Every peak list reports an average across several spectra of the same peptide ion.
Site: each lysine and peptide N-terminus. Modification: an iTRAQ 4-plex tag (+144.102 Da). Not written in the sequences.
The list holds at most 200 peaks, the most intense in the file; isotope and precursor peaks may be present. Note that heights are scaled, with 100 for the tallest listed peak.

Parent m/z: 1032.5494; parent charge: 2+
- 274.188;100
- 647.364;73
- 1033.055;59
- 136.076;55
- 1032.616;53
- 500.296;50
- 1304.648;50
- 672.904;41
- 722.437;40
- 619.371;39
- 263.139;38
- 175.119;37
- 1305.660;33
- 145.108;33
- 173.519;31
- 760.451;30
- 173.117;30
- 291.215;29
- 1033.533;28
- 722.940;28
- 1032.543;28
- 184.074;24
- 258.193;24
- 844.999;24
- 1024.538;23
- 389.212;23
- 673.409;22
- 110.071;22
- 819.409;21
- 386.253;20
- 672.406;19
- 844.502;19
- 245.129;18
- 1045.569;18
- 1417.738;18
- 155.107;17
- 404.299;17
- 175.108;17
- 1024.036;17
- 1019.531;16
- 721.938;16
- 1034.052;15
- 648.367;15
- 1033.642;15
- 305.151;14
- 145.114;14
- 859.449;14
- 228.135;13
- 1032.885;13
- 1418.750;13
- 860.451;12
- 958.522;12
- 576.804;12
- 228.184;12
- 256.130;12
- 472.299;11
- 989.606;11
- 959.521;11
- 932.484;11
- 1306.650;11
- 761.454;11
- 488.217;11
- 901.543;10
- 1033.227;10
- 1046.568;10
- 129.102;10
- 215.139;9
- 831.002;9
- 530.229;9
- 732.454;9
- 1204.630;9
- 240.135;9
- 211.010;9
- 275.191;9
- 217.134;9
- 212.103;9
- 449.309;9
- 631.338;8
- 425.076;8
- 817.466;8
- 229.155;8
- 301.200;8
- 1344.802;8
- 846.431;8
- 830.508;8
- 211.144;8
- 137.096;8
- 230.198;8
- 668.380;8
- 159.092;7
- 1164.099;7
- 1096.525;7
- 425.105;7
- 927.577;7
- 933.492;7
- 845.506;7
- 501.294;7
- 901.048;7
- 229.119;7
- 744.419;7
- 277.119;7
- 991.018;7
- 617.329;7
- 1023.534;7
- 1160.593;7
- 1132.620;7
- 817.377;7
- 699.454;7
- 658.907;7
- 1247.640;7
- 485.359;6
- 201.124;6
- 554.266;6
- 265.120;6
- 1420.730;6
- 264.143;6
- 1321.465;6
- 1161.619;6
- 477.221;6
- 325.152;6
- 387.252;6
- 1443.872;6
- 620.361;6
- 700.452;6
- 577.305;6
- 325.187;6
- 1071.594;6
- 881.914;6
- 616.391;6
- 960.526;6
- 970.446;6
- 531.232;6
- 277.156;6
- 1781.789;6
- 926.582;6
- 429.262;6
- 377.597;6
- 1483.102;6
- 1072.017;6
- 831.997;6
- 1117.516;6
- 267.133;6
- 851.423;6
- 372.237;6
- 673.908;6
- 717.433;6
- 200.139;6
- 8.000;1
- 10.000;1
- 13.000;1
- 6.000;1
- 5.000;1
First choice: LQNFIGSDIIMALDDVR
Confidence: very high, 99%
Alternatives: -
Formula: C88[13C]3H150N23[15N]O28S
Monoisotopic mass: 2063.0843 Da
Explained intensity: 41%
Residues the ladder does not order: M11-A12, L13-D14
Fragment ions:
175.119: y(1) +R
274.188: y(2) +V
389.212: y(3) +D
617.329: y(5) +LD
819.409: y(7) +MA
932.484: y(8) +I
1045.569: y(9) +I
1160.593: y(10) +D
1247.640: y(11) +S
1304.648: y(12) +G
1417.738: y(13) +I
258.193: b(1) +L
386.253: b(2) +Q
500.296: b(3) +N
647.364: b(4) +F
760.451: b(5) +I
817.466: b(6) +G
1019.531: b(8) +SD
1132.620: b(9) +I
230.198: a(1)
472.299: a(3)
619.371: a(4)
732.454: a(5)
1023.534: parent-H2O++
1024.036: parent-NH3++
1032.543: parent++
145.108: cleaved tag
275.191: y(2) iso1
387.252: b(2) iso1
501.294: b(3) iso1
648.367: b(4) iso1
761.454: b(5) iso1
933.492: y(8) iso1
1024.538: parent-NH3++ iso1
1033.055: parent++ iso1
1046.568: y(9) iso1
1305.660: y(12) iso1
1306.650: y(12) iso2
1418.750: y(13) iso1

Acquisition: The sample derives from Plasmodium falciparum. Spectra were acquired by HCD fragmentation.